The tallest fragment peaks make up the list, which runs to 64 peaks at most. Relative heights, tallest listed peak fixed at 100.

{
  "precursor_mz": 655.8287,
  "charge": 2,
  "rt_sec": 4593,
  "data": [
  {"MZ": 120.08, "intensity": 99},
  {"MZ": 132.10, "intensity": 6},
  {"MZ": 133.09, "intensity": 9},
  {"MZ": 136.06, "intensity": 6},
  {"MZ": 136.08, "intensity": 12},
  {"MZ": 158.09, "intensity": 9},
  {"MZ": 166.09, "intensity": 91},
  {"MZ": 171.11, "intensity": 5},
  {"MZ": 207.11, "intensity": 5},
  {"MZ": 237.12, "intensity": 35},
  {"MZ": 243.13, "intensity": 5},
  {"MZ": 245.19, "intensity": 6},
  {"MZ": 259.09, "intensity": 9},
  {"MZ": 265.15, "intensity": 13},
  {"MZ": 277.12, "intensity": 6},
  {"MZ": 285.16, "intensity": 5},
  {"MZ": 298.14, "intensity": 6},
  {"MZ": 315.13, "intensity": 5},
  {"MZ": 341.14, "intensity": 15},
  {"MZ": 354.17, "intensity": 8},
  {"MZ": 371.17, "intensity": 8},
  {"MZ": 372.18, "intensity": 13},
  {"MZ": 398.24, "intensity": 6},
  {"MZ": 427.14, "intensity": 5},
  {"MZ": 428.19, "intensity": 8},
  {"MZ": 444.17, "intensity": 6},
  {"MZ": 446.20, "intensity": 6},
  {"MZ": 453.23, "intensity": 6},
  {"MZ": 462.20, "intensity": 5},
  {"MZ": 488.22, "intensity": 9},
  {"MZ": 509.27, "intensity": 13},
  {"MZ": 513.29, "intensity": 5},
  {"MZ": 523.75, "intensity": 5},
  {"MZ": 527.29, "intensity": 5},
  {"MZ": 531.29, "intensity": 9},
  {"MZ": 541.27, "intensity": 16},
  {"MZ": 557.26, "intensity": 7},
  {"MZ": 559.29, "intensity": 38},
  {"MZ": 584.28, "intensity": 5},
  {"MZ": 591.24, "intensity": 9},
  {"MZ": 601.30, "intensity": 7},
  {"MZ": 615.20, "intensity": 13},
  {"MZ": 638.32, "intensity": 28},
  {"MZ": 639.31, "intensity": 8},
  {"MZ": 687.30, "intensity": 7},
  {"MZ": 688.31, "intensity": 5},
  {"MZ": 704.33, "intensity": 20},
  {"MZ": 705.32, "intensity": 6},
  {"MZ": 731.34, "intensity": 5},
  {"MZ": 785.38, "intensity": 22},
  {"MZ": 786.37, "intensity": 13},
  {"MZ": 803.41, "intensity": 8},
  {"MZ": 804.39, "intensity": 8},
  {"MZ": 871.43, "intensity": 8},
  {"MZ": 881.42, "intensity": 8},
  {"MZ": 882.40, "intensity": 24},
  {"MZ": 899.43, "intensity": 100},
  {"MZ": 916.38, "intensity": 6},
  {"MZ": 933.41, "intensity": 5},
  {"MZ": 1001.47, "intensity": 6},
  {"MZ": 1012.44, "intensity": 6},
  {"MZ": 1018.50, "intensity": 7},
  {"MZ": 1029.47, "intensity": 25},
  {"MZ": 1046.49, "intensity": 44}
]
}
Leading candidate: LPNSFPENFVF
ID confidence: 95%
Formula: C64H87N13O17
Monoisotopic mass: 1309.6343 Da
Mass error: +6.5 ppm
Intensity explained: 48%
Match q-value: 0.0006
Source protein: DNA polymerase epsilon catalytic subunit A (POLE, Q07864)
Location: 868-878
Protein's organism: Homo sapiens
Residues whose order the peaks leave open: L1-F5, P6-E7
Fragment ions: y1 (166.09), y2 (265.15), int(PEN) (341.14), int(PNSF) (446.20), int(FPEN) (488.22), a5 (531.29), b5-H2O (541.27), b5 (559.29), b6-NH3 (639.31), b7 (785.38), a8 (871.43), b8-H2O (881.42), b8-NH3 (882.40), b8 (899.43), a9 (1018.50), b9-NH3 (1029.47), b9 (1046.49)

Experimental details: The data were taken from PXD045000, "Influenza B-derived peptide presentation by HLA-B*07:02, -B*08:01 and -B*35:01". Material from Homo sapiens was analysed. Was there a digestion step? No, the peptides were measured without protease treatment. The mass spectrometer used for acquisition was Q Exactive.